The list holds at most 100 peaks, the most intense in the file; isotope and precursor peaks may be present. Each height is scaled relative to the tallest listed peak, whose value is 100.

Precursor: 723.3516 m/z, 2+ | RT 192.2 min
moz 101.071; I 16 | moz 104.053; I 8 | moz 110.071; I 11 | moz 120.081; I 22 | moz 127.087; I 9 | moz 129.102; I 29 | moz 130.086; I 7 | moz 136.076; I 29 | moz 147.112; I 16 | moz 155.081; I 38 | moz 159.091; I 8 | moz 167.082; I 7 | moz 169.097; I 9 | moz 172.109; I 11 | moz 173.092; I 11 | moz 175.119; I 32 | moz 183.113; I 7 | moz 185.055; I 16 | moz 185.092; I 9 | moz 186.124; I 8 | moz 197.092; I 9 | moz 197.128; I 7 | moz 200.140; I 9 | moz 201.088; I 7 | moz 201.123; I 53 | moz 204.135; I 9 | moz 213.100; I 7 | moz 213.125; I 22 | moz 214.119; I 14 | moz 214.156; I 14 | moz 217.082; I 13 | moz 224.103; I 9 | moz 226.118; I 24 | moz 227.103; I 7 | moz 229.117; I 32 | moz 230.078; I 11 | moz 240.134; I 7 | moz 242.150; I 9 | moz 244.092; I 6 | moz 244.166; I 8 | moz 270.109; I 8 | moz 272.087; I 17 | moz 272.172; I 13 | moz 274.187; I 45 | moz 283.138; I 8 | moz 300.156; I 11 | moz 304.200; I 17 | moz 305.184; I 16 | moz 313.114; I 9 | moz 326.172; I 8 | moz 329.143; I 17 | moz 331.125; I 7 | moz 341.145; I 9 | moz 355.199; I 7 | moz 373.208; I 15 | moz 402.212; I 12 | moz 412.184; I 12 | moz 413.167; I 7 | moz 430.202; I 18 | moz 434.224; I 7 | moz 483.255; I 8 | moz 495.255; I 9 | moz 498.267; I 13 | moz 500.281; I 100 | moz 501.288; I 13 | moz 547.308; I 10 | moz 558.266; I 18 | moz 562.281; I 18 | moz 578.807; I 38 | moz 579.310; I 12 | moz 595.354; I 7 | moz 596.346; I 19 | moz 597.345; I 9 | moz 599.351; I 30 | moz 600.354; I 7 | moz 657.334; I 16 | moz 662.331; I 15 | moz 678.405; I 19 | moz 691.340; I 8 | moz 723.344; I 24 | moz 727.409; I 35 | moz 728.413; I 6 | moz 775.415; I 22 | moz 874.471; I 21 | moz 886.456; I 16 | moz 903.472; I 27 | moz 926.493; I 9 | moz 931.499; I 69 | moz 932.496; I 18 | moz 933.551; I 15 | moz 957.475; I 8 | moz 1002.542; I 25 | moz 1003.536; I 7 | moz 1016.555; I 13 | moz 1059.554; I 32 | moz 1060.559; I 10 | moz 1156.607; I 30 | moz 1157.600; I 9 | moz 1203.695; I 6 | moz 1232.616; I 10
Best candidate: DSSPGAGFQVPEVR 0.99
PTMs: none | Molecular formula: C62H96N18O22 | Bond coverage: 10 of 13 | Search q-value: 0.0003 | Neutral mass: 1444.689 Da
Peak identities: [(101.071, "imm Q"), (120.081, "imm F"), (175.119, "y1"), (185.055, "b2-H2O"), (226.118, "internal PGA"), (272.087, "b3-H2O"), (274.187, "y2"), (283.138, "internal PGAG"), (326.172, "internal VPE"), (329.143, "internal SSPG"), (483.255, "y4-NH3"), (500.281, "y4"), (501.288, "y4 isotope"), (558.266, "internal PGAGFQ"), (578.807, "y11++"), (579.310, "y11++ isotope"), (599.351, "y5"), (600.354, "y5 isotope"), (727.409, "y6"), (728.413, "y6 isotope"), (874.471, "y7"), (931.499, "y8"), (932.496, "y8 isotope"), (1002.542, "y9"), (1059.554, "y10"), (1060.559, "y10 isotope"), (1156.607, "y11")]

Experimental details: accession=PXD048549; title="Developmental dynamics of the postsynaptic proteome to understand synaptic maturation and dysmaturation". Organisms in this study: Callithrix jacchus and Mus musculus. Experimental condition: health: normal; time: adult; extract: postsynaptic density fraction. For digestion, trypsin was used. The peptide ions were fragmented by HCD; the mass spectrometer was Q Exactive HF-X.